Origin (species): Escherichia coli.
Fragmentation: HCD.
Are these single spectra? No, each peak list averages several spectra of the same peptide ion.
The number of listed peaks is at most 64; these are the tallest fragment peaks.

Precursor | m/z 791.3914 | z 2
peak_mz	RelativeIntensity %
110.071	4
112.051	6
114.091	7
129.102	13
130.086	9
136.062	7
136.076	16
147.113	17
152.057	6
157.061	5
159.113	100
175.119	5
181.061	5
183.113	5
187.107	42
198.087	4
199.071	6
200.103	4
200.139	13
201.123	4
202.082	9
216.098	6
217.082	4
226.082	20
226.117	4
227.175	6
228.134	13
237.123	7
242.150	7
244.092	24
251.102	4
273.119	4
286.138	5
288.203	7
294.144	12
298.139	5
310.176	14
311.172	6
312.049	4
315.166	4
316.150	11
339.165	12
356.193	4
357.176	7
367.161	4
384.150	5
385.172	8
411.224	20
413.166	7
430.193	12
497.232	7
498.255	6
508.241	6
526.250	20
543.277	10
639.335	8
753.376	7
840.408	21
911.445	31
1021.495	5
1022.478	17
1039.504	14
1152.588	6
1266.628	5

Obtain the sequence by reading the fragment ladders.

Neutral mass 1580.768 Da (precursor m/z 791.3914, 2+).

y ladder from the C-terminus, baseline water + proton = 19.018:
y1 147.113: +128.095 = K
y2 310.176: +163.063 = Y
y3 411.224: +101.048 = T
y4 526.250: +115.026 = D
y5 639.335: +113.085 = L/I
y6 753.376: +114.041 = N
y7 840.408: +87.032 = S
y8 911.445: +71.037 = A
y9 1039.504: +128.059 = Q
y10 1152.588: +113.084 = L/I
y11 1266.628: +114.040 = N
Between the last y ion and the whole peptide (MH+): 315.15 = an unread stretch

The b ions, taken from the N-terminus, build up from a proton (1.007):
b2 187.107: +186.100 = a gap that fits S + V (order open)
b3 316.150: +129.043 = E
b4 430.193: +114.043 = N
b5 543.277: +113.084 = L/I

Sequence with mass gaps: (186.100 Da)ENLQASNLDTYK. L stands for leucine or isoleucine, which have the same mass.

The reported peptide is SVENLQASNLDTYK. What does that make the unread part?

Gap 186.100 -> SV (186.100)
Its calculated mass is 1580.768 Da, and the precursor gives 1580.768.

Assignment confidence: 99%
Annotated peaks: 129.10 [y1-H2O], 130.09 [y1-NH3], 136.08 [Imm-Y], 147.11 [y1], 159.11 [a2], 187.11 [b2], 199.07 [int DT-H2O], 200.10 [int QA], 200.14 [int NL-CO], 202.08 [int SN], 216.10 [int EN-CO], 217.08 [int DT], 226.08 [int EN-H2O], 228.13 [int NL], 242.15 [int LQ], 244.09 [int EN], 273.12 [int ASN], 298.14 [b3-H2O], 310.18 [y2], 315.17 [int SNL], 316.15 [b3], 339.17 [int ENL-H2O], 356.19 [int NLQ], 357.18 [int ENL], 411.22 [y3], 413.17 [b4-NH3], 430.19 [b4], 508.24 [y4-H2O], 526.25 [y4], 543.28 [b5], 639.34 [y5], 753.38 [y6], 840.41 [y7], 911.45 [y8], 1021.50 [y9-H2O], 1022.48 [y9-NH3], 1039.50 [y9], 1152.59 [y10], 1266.63 [y11]